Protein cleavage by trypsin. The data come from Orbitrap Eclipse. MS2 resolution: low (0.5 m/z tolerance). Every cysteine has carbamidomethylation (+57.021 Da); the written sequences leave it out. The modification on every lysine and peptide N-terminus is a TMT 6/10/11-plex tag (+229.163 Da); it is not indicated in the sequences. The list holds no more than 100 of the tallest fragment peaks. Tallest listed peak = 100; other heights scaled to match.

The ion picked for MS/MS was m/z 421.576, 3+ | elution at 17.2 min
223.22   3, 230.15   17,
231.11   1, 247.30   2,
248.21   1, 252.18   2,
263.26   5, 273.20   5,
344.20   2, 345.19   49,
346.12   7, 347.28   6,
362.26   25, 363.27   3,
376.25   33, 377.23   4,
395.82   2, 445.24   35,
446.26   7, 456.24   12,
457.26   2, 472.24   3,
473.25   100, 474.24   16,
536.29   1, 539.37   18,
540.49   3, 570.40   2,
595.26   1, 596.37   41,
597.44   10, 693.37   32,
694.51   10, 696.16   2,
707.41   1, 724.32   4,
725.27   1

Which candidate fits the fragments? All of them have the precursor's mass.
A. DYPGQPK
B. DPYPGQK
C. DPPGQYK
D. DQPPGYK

The peptide is DQPPGYK (D). How many b and y ions match? 3 for A, 3 for B, 6 for C and 10 for D.

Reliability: confident
Annotated peaks:
m/z 376.25: y1+
m/z 539.37: y2+
m/z 596.37: y3+
m/z 693.37: y4+
m/z 345.19: b1+
m/z 473.25: b2+
m/z 724.32: b5+
m/z 456.24: b2-NH3+
m/z 445.24: a2+
m/z 377.23: y1+ 13C
m/z 457.26: b2-NH3+ 13C
m/z 474.24: b2+ 13C
m/z 540.49: y2+ 13C
m/z 597.44: y3+ 13C
m/z 694.51: y4+ 13C
m/z 725.27: b5+ 13C